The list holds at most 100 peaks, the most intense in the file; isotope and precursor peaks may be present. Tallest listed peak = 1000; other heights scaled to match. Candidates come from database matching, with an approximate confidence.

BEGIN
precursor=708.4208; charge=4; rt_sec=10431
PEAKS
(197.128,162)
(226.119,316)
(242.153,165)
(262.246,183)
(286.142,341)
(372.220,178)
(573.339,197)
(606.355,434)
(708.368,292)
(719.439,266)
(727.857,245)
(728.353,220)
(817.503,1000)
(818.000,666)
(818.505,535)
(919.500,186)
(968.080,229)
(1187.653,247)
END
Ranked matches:
#1 DGLIADLVVTTVPVLIGAGRPLFGALPR - 60%
What each peak is:
197.128	int. VP
286.142	b3
606.355	y12^2
719.439	y14^2
817.503	y16^2
818.000	y16^2 13C
818.505	y16^2 13C2
968.080	y19^2

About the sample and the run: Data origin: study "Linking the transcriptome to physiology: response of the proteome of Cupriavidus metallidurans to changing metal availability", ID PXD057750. Species: Cupriavidus metallidurans CH34. Recorded for this sample: medium: Tris-buffered mineral salt medium with sodium gluconate. Protein cleavage by trypsin. MS instrument: Orbitrap Exploris 480 | fragmentation: HCD.